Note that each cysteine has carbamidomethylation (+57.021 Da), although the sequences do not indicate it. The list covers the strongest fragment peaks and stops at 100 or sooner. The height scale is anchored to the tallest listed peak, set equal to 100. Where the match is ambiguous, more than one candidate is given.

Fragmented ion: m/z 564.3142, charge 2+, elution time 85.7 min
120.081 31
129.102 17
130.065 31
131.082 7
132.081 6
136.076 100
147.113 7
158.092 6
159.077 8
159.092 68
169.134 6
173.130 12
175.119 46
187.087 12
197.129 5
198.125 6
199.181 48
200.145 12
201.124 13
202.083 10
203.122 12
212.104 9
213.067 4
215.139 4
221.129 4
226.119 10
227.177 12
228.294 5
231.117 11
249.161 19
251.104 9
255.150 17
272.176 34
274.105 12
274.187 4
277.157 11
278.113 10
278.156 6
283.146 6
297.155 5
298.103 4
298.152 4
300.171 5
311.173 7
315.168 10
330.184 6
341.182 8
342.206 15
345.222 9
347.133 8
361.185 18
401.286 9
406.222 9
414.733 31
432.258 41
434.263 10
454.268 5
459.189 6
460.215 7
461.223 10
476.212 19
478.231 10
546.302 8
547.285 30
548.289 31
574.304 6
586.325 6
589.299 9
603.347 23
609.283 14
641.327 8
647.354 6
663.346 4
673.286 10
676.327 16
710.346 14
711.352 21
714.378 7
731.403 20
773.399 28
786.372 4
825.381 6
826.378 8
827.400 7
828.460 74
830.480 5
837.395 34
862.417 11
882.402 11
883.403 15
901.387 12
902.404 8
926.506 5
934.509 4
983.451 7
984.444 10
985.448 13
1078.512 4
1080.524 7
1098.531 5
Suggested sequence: WLPQSDLLR
Probability: 0.99
Alternatives: none
Mods: none
Theoretical neutral mass: 1126.6135 Da
Error: +0.3 ppm
Intensity explained: 25%
Bonds covered: 5 of 8
Measured neutral mass: 1126.614 Da
Assigned peaks: y1-NH3 158.092; immonium W 159.092; y1 175.119; a2 272.176; b2 300.171; int. DLL 342.206; y3 401.286; y7-NH3(2+) 406.222; y7(2+) 414.733; y5-NH3 586.325; y5 603.347; y6-NH3 714.378; y6 731.403; y7 828.460
Probably mixed in: LYNSILTGDYDSAVR/3 at m/z 562.95, with y2 274.187; b2 277.157; y3 345.222; y4 432.258; b4 478.231; y5 547.285; y6 710.346; y7 825.381; y8 882.402; y9 983.451

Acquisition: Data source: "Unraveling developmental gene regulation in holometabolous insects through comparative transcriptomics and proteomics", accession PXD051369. The biological material was derived from Bombyx mori. Experimental condition: material: whole animal; time: pupa, day 3 post-pupation; stage: pupa. Proteins were digested with trypsin. Instrument: Orbitrap Exploris 480, HCD.